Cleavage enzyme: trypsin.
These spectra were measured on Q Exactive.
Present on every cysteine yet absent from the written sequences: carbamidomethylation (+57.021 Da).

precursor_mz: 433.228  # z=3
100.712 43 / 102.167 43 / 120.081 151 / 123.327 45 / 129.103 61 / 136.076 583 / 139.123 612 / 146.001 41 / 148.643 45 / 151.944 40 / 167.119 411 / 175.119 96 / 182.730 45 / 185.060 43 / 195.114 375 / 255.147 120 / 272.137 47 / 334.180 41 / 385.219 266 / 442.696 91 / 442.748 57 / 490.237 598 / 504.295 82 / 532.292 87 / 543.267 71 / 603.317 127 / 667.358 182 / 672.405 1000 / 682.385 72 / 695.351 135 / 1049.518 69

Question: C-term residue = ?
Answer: Residue: arginine (R).

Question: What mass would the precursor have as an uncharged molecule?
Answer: Computed: 1296.662 Da. Method: (m/z − 1.00728) × 3.

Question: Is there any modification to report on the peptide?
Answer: No, there is none to report.

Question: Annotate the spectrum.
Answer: y1 +R 175.12, y4 +SNN 490.24, y5 +L 603.32, b3 +IRD 385.22, b4 +F 532.29, b5 +Y 695.35, y2-NH3 272.14, a4 504.30, a5 667.36, imm. F 120.08, imm. Y 136.08

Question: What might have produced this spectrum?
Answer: IRDFYLSNNR
Estimated probability: 0.99

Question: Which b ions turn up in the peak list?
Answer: b3, b4 and b5.

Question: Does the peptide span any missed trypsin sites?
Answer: 1 missed, following R2.

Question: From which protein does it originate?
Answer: GumN family protein (HMPREF9195_02336, A0AA87TDW6, Treponema medium), residues 231 to 240.

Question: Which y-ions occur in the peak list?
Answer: y1, y4 and y5.